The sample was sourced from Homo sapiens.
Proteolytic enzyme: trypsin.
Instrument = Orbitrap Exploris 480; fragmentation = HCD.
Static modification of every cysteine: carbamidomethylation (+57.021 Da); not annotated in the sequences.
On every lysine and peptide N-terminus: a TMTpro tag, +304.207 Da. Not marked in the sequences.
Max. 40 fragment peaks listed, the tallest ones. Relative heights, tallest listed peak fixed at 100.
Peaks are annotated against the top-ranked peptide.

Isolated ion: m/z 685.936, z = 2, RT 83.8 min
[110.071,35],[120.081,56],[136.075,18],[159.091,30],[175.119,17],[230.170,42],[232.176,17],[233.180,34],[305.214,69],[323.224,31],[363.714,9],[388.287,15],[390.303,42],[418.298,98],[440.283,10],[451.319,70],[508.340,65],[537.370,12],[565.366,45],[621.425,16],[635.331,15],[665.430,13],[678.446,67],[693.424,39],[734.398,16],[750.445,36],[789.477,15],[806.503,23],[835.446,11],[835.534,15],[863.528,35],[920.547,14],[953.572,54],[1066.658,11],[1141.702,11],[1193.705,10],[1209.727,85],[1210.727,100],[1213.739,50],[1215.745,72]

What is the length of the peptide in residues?
Its length is 7 residues.

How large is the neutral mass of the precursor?
First m/z − 1.00728, then × 2: 1369.857 Da.

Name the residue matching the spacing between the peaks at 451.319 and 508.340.
The step is 57.021; glycine (G) has residue mass 57.021 and matches it.

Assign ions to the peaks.
120.081 -> imm(F) | 305.214 -> cleaved tag | 390.303 -> a1 | 418.298 -> b1 | 451.319 -> y1 | 508.340 -> y2 | 537.370 -> a2 | 565.366 -> b2 | 621.425 -> y3 | 665.430 -> a3 | 678.446 -> y4 | 693.424 -> b3 | 750.445 -> b4 | 789.477 -> y5-NH3 | 806.503 -> y5 | 835.534 -> a5 | 863.528 -> b5 | 920.547 -> b6 | 953.572 -> y6

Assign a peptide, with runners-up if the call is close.
LFQGLGK (confidence 0.99)